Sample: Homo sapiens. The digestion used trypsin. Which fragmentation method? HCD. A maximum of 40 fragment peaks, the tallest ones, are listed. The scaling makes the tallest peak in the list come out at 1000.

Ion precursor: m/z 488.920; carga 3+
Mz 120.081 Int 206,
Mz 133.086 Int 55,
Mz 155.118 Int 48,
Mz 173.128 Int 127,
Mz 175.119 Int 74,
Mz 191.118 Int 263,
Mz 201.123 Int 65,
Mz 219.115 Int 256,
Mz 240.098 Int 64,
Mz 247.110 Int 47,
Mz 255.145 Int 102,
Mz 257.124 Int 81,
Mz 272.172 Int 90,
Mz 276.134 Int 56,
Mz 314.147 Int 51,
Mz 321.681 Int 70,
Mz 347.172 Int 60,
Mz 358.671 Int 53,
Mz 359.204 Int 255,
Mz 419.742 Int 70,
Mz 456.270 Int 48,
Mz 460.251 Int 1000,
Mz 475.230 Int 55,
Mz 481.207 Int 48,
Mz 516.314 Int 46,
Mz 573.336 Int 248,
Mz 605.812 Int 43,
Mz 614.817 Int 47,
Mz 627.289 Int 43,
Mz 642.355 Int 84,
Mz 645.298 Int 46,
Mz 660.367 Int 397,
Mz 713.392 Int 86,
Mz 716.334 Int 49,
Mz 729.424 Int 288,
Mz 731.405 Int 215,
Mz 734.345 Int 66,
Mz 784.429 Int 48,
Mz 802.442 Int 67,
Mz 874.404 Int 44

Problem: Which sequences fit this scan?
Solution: {"AFQQSTAASLTSPR": "firm"}

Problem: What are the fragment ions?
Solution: [(175.119, "y1"), (272.172, "y2"), (359.204, "y3"), (460.251, "y4"), (573.336, "y5"), (660.367, "y6"), (731.405, "y7"), (802.442, "y8"), (219.115, "b2"), (347.172, "b3"), (475.230, "b4"), (734.345, "b7"), (255.145, "y2-NH3"), (642.355, "y6-H2O"), (321.681, "y6-H2O^2"), (713.392, "y7-H2O"), (784.429, "y8-H2O"), (614.817, "y12-H2O^2"), (645.298, "b6-H2O"), (716.334, "b7-H2O"), (874.404, "b9-H2O"), (191.118, "a2"), (173.128, "internal SL-CO"), (201.123, "internal SL"), (257.124, "internal QQ"), (276.134, "internal FQ"), (120.081, "imm F")]

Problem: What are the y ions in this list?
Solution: y1, y2, y3, y4, y5, y6, y7 and y8.